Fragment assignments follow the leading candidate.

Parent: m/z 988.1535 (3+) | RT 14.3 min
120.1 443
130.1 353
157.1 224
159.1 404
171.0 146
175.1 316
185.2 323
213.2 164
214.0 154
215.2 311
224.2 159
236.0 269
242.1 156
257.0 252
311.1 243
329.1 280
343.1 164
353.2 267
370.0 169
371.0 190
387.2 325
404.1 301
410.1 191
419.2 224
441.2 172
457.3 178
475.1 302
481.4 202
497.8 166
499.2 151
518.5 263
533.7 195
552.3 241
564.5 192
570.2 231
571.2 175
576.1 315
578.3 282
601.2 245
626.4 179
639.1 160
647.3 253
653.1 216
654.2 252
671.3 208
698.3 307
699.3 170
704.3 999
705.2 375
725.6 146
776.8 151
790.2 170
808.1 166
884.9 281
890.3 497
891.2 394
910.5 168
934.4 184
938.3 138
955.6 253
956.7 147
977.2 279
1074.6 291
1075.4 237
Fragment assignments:
175.1 → y1 +R
404.1 → y4 +TGA
475.1 → y5 +A
576.1 → y6 +T
647.3 → y7 +A
704.3 → y8 +G
890.3 → y9 +W
977.2 → y10 +S
1074.6 → y11 +P
242.1 → b2 +KL
698.3 → b6
955.6 → b8 +WA
157.1 → y1-H2O
457.3 → y5-H2O
552.3 → b5-NH3
353.2 → b3-NH3 or y8(2+)
120.1 → imm. F
159.1 → imm. W
699.3 → b6+i
705.2 → y8+i
956.7 → b8+i
1075.4 → y11+i
Proposed peptides:
* KLQQAEWAPDFGPSSFVPSWGATATGAR | high, 99%
Precursor mass error: -0.8 ppm
Intensity explained: 44%
Measured neutral mass: 2961.439 Da
Residues the ladder does not order: K1-L2, Q3-E6, W7-A8, P9-V17, T25-A27

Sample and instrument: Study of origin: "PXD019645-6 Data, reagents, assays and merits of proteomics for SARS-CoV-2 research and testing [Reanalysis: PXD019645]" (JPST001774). The data also support Vero E6 genome annotation and spectral libraries for DIA and PRM assays of viral proteins. Proteins were digested with trypsin. Instrument: Orbitrap Fusion Lumos. Low-resolution MS/MS; allow 0.5 m/z on fragment masses.